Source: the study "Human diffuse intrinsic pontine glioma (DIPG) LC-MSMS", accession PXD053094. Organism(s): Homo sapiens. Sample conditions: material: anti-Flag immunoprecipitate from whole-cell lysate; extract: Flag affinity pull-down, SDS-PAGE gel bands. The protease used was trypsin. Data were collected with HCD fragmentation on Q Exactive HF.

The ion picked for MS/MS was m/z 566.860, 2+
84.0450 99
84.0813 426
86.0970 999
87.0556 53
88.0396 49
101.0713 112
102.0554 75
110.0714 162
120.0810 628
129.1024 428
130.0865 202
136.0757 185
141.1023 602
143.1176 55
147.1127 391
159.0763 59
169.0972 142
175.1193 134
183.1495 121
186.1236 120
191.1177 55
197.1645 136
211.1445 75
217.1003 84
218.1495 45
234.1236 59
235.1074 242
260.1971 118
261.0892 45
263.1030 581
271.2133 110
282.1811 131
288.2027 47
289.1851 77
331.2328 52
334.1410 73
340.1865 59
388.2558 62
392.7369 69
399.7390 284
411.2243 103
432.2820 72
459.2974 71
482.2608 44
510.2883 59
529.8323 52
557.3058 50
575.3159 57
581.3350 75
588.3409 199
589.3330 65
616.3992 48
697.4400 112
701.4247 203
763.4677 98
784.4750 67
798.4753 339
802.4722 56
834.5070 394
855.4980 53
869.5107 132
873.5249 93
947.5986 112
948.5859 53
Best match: [Carbamidomethyl]-KIAFAITAIK
Assignment confidence: 90%
Mods: carbamidomethylation on the N-terminus | Formula: C54H93N13O13 | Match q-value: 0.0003 | Protein: Small ribosomal subunit protein uS13 (RPS18, P62269) | Position in protein: 25-34 | Taxon: Homo sapiens | Stretches of unproven order: none
Fragment ions:
84.0450 99 unknown
84.0813 426 imm. K-NH3
86.0970 999 imm. L/I
87.0556 53 unknown
88.0396 49 unknown
101.0713 112 unknown
102.0554 75 unknown
110.0714 162 unknown
120.0810 628 imm. F
129.1024 428 y1-H2O
130.0865 202 y1-NH3
136.0757 185 unknown
141.1023 602 unknown
143.1176 55 unknown
147.1127 391 y1
159.0763 59 unknown
169.0972 142 unknown
175.1193 134 unknown
183.1495 121 unknown
186.1236 120 b1
191.1177 55 unknown
197.1645 136 unknown
211.1445 75 unknown
217.1003 84 unknown
218.1495 45 unknown
234.1236 59 unknown
235.1074 242 unknown
260.1971 118 y2
261.0892 45 unknown
263.1030 581 unknown
271.2133 110 a2
282.1811 131 b2-NH3
288.2027 47 unknown
289.1851 77 unknown
331.2328 52 y3
334.1410 73 unknown
340.1865 59 unknown
388.2558 62 unknown
392.7369 69 b7-H2O^2
399.7390 284 unknown
411.2243 103 unknown
432.2820 72 y4
459.2974 71 unknown
482.2608 44 unknown
510.2883 59 unknown
529.8323 52 unknown
557.3058 50 unknown
575.3159 57 unknown
581.3350 75 unknown
588.3409 199 b5
589.3330 65 unknown
616.3992 48 y6
697.4400 112 unknown
701.4247 203 b6
763.4677 98 y7
784.4750 67 b7-H2O
798.4753 339 unknown
802.4722 56 b7
834.5070 394 y8
855.4980 53 b8-H2O
869.5107 132 unknown
873.5249 93 b8
947.5986 112 y9
948.5859 53 unknown